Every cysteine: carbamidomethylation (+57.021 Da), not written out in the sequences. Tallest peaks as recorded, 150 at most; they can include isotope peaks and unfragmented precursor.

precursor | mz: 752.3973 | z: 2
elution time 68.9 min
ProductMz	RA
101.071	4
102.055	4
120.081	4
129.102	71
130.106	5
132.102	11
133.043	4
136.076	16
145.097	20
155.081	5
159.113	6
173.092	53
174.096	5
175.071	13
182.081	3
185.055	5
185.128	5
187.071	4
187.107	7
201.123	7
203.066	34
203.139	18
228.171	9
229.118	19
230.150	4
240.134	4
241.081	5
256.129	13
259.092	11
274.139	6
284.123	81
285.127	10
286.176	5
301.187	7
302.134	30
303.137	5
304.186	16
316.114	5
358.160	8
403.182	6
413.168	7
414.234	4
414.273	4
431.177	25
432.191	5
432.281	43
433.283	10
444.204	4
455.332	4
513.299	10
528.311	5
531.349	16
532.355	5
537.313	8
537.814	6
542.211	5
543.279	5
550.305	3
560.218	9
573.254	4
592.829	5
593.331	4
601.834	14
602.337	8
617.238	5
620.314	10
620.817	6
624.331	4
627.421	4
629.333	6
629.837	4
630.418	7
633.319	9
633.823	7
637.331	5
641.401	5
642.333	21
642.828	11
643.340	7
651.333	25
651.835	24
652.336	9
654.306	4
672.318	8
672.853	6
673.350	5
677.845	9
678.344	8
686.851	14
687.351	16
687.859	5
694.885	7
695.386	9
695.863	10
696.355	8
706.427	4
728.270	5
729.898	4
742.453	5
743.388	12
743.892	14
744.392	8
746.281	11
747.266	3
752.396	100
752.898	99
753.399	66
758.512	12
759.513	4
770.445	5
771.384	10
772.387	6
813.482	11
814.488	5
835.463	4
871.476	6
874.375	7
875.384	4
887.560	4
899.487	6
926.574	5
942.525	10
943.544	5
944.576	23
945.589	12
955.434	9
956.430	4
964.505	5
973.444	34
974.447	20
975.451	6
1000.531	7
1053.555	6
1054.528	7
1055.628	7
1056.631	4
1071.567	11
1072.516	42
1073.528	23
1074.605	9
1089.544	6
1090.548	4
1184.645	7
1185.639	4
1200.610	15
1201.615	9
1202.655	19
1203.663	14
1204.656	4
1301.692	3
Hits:
* DSVEEGEKVVKTAL (99%)
Chemical formula: C64H110N16O25
Calculated monoisotopic mass: 1502.7828 Da
Explained intensity: 74%
Cleavages seen: 13 of 13
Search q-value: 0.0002
Residues whose order the peaks leave open: none
Ion assignments:
immonium E: 102.055
y1: 132.102
int TA-CO: 145.097
int TA-H2O: 155.081
int SV-CO: 159.113
int TA: 173.092
int TA 13C: 174.096
a2: 175.071
b2-H2O: 185.055
y2-H2O: 185.128
int EG: 187.071
int SV: 187.107
int VE-CO: 201.123
b2: 203.066
y2: 203.139
int KV: 228.171
int VE: 229.118
int KT: 230.150
int EE-H2O: 241.081
int EE: 259.092
a3: 274.139
b3-H2O: 284.123
b3-H2O 13C: 285.127
y3-H2O: 286.176
int KTA: 301.187
b3: 302.134
b3 13C: 303.137
y3: 304.186
int EEG: 316.114
int VEE: 358.160
a4: 403.182
b4-H2O: 413.168
int GEKV: 414.234
y4-H2O: 414.273
b4: 431.177
y4: 432.281
y4 13C: 433.283
int KVVK: 455.332
y10-H2O^2: 528.311
y5: 531.349
y5 13C: 532.355
y10^2: 537.313
y10^2 13C: 537.814
b5-H2O: 542.211
b5: 560.218
y11-H2O^2: 592.829
y11-H2O^2 13C: 593.331
y11^2: 601.834
y11^2 13C: 602.337
b6: 617.238
y6: 630.418
b12^2: 651.333
b12^2 13C: 651.835
b12^2 13C2: 652.336
b13-H2O^2: 677.845
b13-H2O^2 13C: 678.344
b13^2: 686.851
b13^2 13C: 687.351
b13^2 13C2: 687.859
y13^2: 694.885
y13^2 13C: 695.386
b7-H2O: 728.270
prec-H2O^2: 743.388
prec-H2O^2 13C: 743.892
prec-H2O^2 13C2: 744.392
b7: 746.281
prec^2: 752.396
prec^2 13C: 752.898
prec^2 13C2: 753.399
y7: 758.512
y7 13C: 759.513
b8: 874.375
b8 13C: 875.384
y8: 887.560
y9: 944.576
b9-H2O: 955.434
b9-H2O 13C: 956.430
b9: 973.444
b9 13C: 974.447
b9 13C2: 975.451
b10: 1072.516
b10 13C: 1073.528
y11-H2O: 1184.645
y11-H2O 13C: 1185.639
b11: 1200.610
b11 13C: 1201.615
y11: 1202.655
y11 13C: 1203.663

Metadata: Organism of origin: Homo sapiens. Conditions of this sample: material: prefrontal cortex, sarkosyl-insoluble filament extract; clinical group: FTLD-TDP type C; extract: sarkosyl-insoluble, chymotrypsin digest; fraction: 1. The digest was prepared with chymotrypsin. The measurements used Q Exactive Plus as the mass spectrometer and HCD for fragmentation.